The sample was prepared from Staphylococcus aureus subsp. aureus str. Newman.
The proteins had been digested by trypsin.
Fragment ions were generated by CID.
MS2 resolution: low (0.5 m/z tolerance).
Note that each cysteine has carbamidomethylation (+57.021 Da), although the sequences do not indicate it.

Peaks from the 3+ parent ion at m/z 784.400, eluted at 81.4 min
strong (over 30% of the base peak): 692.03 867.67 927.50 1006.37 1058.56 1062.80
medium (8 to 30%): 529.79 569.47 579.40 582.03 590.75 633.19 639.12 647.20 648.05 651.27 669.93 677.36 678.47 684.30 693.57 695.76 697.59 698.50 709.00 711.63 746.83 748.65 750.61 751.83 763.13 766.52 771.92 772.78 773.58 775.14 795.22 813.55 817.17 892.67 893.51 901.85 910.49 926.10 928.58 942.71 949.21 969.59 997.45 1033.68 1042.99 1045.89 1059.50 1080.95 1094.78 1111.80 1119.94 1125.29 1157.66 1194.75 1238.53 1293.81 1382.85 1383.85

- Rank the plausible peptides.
  INLNYTHLPGAVMNDEALTHK [very high]

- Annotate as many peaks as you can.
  {"529.79": "y9^2", "569.47": "y5", "579.40": "y10^2", "692.03": "y13^2", "748.65": "y14^2", "813.55": "y7", "817.17": "y15^2", "867.67": "y16^2", "910.49": "y8-17", "927.50": "y8", "928.58": "y8 M+1", "949.21": "y17^2", "969.59": "b8", "1006.37": "y18^2", "1058.56": "y9", "1059.50": "y9 M+1", "1062.80": "y19^2", "1119.94": "y20^2", "1157.66": "y10", "1194.75": "b11", "1293.81": "b12"}